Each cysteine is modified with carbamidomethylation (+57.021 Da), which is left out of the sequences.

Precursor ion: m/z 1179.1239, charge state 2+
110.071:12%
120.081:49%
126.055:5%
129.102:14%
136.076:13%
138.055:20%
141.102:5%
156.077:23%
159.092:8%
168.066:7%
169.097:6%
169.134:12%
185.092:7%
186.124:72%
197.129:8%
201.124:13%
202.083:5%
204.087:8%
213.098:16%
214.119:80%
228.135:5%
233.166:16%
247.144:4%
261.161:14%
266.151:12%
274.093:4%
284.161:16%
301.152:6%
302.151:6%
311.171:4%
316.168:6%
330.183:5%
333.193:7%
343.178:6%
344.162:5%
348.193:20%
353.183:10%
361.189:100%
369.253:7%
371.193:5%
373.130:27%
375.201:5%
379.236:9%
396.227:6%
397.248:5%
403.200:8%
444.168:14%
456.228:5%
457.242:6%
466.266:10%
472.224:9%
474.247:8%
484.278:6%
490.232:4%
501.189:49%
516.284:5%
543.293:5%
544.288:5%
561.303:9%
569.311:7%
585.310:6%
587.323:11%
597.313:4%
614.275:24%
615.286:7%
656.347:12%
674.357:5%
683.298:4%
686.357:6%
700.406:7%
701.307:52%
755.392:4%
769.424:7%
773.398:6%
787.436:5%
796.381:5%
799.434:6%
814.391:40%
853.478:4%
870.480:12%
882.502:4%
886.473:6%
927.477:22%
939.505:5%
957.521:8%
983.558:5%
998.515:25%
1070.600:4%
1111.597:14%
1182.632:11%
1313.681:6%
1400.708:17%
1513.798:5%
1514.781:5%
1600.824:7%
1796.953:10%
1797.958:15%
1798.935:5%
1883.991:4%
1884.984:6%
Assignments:
110.071 imm. H
120.081 imm. F
156.077 y1
169.134 internal PV-CO
185.092 internal SP
186.124 a2
197.129 internal PV
201.124 internal IS
213.098 y2
214.119 b2
233.166 internal FI-CO
247.144 internal VF
261.161 internal FI
266.151 internal SPV-H2O
284.161 internal SPV
316.168 internal MAL
330.183 internal FIS-H2O
333.193 a3
343.178 b3-H2O
344.162 b3-NH3
348.193 internal FIS
361.189 b3
369.253 internal ALAI
371.193 internal SPVS
373.130 y3
397.248 internal ISPV
403.200 internal ISMA
444.168 y4
457.242 b4-NH3
484.278 internal PVSIS
501.189 y5
543.293 b5-H2O
561.303 b5
614.275 y6
683.298 y7-H2O
701.307 y7
796.381 y8-H2O
814.391 y8
927.477 y9
998.515 y10
1111.597 y11
1182.632 y12
1313.681 y13
1400.708 y14
1513.798 y15
1600.824 y16
1796.953 y18
1797.958 y18 M+1
1883.991 y19
1884.984 y19 M+1
Match: NVFISPVSISMALAILSLGACGH
Probability: 0.99
Elemental formula: C105H173N27O30S2 | Calculated monoisotopic mass: 2356.2283 Da | Mass error: +2.1 ppm | Intensity explained: 73% | Bond coverage: 20 of 22 | Protein's organism: Zalophus californianus | Precursor neutral mass: 2356.233 Da

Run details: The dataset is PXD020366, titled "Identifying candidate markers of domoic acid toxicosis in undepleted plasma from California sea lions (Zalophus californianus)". Organism: Zalophus californianus. Recorded for this sample: material: plasma, undepleted. The proteins underwent trypsin digestion. These spectra were measured on Orbitrap Fusion Lumos.